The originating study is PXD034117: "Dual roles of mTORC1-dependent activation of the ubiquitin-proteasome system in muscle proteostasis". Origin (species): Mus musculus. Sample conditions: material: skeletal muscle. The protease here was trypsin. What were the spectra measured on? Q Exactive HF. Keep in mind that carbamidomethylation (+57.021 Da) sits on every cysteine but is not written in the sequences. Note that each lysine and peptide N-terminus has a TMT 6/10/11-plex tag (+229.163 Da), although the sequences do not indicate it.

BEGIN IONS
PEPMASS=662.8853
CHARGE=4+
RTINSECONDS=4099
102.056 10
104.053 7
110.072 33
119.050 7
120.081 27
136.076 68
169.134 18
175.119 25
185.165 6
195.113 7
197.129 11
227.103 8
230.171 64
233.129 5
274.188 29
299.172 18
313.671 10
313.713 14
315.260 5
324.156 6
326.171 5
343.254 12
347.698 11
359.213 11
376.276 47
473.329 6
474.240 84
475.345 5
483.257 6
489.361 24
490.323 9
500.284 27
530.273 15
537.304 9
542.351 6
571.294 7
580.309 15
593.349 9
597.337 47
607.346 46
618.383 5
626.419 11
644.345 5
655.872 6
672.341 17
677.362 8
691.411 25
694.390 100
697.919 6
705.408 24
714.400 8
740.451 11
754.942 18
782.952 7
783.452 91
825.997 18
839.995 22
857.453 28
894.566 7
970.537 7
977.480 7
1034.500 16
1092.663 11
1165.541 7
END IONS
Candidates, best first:
1. EDPTPSKPVVGIIYPPPEVR (0.99)
Modified residues: only the fixed ones
Elemental formula: C117[13C]8H200N26[15N]2O34
Matched intensity: 70%
Fragment matches: 102.06: E immonium | 136.08: Y immonium | 169.13: int. PV-CO | 175.12: y1 | 195.11: int. PP | 197.13: int. PV | 227.10: int. PE | 230.17: tag ion | 274.19: y2 | 299.17: y5++ | 324.16: int. PPE | 326.17: int. PEV | 347.70: y6++ | 359.21: b1 | 474.24: b2 | 483.26: y4-NH3 | 500.28: y4 | 542.35: int. PSK | 571.29: b3 | 580.31: y5-NH3 | 597.34: y5 | 607.35: b7++ | 644.35: a4 | 655.87: b8++ | 672.34: b4 | 677.36: y6-NH3 | 694.39: y6 | 705.41: b9++ | 740.45: int. PTPSK | 754.94: b10++ | 783.45: b11++ | 840.00: b12++ | 857.45: y7 | 970.54: y8